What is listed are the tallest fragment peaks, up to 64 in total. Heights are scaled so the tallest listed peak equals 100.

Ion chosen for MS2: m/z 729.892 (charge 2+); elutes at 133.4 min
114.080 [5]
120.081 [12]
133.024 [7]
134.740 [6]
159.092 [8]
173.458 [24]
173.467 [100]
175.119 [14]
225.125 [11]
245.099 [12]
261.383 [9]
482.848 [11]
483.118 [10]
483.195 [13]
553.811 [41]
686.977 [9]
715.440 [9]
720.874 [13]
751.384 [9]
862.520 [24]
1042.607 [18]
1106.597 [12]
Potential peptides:
* [-17.0265]-QLQPM[+15.9949]FTLQVVR (highly likely)
PTMs: cyclisation to pyroglutamate on the N-terminus and oxidation on M5
Elemental formula: C66H107N17O18S
Calculated mass: 1457.7701 Da
Share of listed intensity explained: 41%
Bonds covered: 5 of 11
Observed mass: 1457.769 Da
Fragment annotation: 120.081 -> imm F, 175.119 -> y1, 225.125 -> b2, 553.811 -> y9++, 715.440 -> y6, 720.874 -> parent-H2O++, 862.520 -> y7, 1042.607 -> y9-CH4SO, 1106.597 -> y9

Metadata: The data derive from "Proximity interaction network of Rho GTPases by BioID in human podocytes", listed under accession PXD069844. Source organism: Homo sapiens. The protease used was trypsin. Measurements were performed with Orbitrap Fusion as the instrument.